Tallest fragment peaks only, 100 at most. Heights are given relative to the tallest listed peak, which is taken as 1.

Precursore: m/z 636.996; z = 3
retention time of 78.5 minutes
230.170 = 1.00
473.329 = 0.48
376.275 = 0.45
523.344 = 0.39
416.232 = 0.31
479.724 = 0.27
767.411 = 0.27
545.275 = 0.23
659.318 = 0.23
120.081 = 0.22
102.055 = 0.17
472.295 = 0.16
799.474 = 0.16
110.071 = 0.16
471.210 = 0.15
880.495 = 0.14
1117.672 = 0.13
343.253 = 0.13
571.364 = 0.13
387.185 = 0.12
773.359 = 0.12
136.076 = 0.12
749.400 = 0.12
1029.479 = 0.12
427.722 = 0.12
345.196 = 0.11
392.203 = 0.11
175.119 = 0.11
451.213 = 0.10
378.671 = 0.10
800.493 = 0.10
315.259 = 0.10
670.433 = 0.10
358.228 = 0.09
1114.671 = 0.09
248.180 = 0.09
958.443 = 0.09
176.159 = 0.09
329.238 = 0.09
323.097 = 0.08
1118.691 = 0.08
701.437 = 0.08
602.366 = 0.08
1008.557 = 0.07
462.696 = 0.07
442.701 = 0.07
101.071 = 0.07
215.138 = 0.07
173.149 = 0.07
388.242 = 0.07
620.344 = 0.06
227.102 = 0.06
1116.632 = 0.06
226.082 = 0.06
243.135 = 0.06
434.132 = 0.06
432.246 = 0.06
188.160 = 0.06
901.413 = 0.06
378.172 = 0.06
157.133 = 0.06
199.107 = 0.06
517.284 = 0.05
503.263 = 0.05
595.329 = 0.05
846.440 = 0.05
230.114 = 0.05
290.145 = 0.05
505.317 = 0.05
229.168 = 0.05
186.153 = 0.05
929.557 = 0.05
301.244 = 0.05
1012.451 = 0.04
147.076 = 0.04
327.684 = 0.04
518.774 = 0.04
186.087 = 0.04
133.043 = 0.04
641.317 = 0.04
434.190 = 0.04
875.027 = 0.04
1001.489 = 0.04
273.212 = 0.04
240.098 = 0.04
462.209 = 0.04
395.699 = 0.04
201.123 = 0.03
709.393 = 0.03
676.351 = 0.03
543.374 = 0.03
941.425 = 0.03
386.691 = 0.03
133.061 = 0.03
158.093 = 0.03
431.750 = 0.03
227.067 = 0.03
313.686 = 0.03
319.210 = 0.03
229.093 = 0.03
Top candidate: (+229.16)-DAENNQGALEDFK(+229.16) (confidence 99%)
Molecular formula: C76[13C]8H131N19[15N]2O29
Explained intensity: 43%
Bond coverage: 11 of 12
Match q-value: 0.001
Protein match: Lipocalin 1 (LCN1, A0A3Q2H6B9)
Organism: Equus caballus
Observed mass: 1907.966 Da
Order taken from the database: E10-D11
Ions assigned: {"y1": 376.275, "y2": 523.344, "y4": 767.411, "y5": 880.495, "y7": 1008.557, "b1": 345.196, "b2": 416.232, "b3": 545.275, "b4": 659.318, "b5": 773.359, "b6": 901.413, "b7": 958.443, "b8": 1029.479, "y4-H2O": 749.400, "y5-H2O²⁺": 431.750, "b7-NH3": 941.425, "b8-NH3": 1012.451, "a2": 388.242, "a3": 517.284, "Q immonium": 101.071, "E immonium": 102.055, "F immonium": 120.081, "intact tag": 230.170}

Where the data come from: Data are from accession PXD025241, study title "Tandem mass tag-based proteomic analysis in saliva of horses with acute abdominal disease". Sample: Equus caballus. Experimental condition: material: saliva; mixed conditions: acute abdominal disease and healthy horses with pooled internal standard. Cleavage enzyme: trypsin. The spectra were recorded on Q Exactive Plus.